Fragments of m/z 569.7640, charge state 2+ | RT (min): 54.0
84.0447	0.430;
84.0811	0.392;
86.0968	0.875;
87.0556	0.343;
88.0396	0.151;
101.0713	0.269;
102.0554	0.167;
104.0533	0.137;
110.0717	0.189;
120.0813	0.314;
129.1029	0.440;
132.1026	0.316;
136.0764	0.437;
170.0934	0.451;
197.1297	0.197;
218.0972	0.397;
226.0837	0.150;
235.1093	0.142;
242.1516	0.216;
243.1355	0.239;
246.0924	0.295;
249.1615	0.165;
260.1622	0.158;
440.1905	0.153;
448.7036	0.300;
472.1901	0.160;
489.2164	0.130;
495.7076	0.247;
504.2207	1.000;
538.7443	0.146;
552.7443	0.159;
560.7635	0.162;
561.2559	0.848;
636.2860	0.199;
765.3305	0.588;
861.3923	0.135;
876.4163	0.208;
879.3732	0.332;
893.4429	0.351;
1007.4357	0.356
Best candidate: NMKDFENQI (0.99)
Theoretical neutral mass: 1137.5125 Da | Precursor mass error: +0.9 ppm | Share of listed intensity explained: 76% | Bonds covered: 6 of 8 | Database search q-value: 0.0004 | Organism: Homo sapiens
Explained peaks: 132.10 -> y_1, 260.16 -> y_2, 893.44 -> y_7, 246.09 -> b_2, 489.22 -> b_4, 636.29 -> b_5, 765.33 -> b_6, 879.37 -> b_7, 440.19 -> b_7²⁺, 1007.44 -> b_8, 504.22 -> b_8²⁺, 242.15 -> y_2-H2O, 243.14 -> y_2-NH3, 876.42 -> y_7-NH3, 472.19 -> b_4-NH3, 495.71 -> b_8-NH3²⁺, 87.06 -> a_1, 218.10 -> a_2, 560.76 -> p-H2O²⁺, 561.26 -> p-NH3²⁺, 84.04 -> Imm-E-H2O, 84.08 -> Imm-K-NH3, 86.10 -> Imm-L/I, 88.04 -> Imm-D, 101.07 -> Imm-Q, 102.06 -> Imm-E, 104.05 -> Imm-M, 120.08 -> Imm-F

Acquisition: The biological source of the sample is Homo sapiens. No protease step here; the peptides were measured undigested. Acquisition: HCD on Orbitrap Fusion.